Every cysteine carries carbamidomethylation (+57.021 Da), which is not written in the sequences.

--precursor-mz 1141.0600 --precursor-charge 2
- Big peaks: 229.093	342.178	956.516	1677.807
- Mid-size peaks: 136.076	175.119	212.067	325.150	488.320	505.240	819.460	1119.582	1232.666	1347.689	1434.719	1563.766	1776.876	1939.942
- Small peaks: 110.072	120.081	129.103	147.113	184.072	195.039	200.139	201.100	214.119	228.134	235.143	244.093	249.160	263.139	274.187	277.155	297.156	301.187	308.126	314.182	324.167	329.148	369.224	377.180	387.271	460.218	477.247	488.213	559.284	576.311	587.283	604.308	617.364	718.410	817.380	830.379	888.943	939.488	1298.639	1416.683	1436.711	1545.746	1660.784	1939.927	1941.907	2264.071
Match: NNIYVNESDLYHTTETLVR
Probability correct: 99%
Other candidates: none close
Calculated monoisotopic mass: 2280.1022 Da
Precursor mass error: +1.4 ppm
Intensity explained: 89%
Bonds covered: 17 of 18
Residues whose order the peaks leave open: none
Peak identities: {"y1": 175.119, "y2": 274.187, "y3": 387.271, "y4": 488.320, "y5": 617.364, "y6": 718.410, "y7": 819.460, "y8": 956.516, "y9": 1119.582, "y10": 1232.666, "y11": 1347.689, "y12": 1434.719, "y13": 1563.766, "y14": 1677.807, "y15": 1776.876, "y15++": 888.943, "y16": 1939.942, "b2": 229.093, "b3": 342.178, "b4": 505.240, "b5": 604.308, "y8-NH3": 939.488, "y13-H2O": 1545.746, "y14-NH3": 1660.784, "b2-NH3": 212.067, "b3-H2O": 324.167, "b3-NH3": 325.150, "b4-NH3": 488.213, "b5-NH3": 587.283, "a2": 201.100, "a3": 314.182, "a4": 477.247, "a5": 576.311, "internal-NI-CO": 200.139, "internal-VN": 214.119, "internal-NI": 228.134, "internal-YV-CO": 235.143, "internal-NE": 244.093, "internal-IY-CO": 249.160, "internal-YV": 263.139, "internal-IY": 277.155, "internal-YVN": 377.180, "immonium H": 110.072, "immonium Y": 136.076}

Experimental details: Species listed for the study: Spodoptera frugiperda and Trichoplusia ni. Conditions of this sample: strain: Sf21; material: cells; extract: tryptic peptides, high pH reversed-phase prefractionated; method: MaxQuant Andromeda peak list, HCD FTMS. Protein digestion was performed with trypsin. Fragment m/z values are singly charged equivalents where a charge could be assigned, and as recorded otherwise.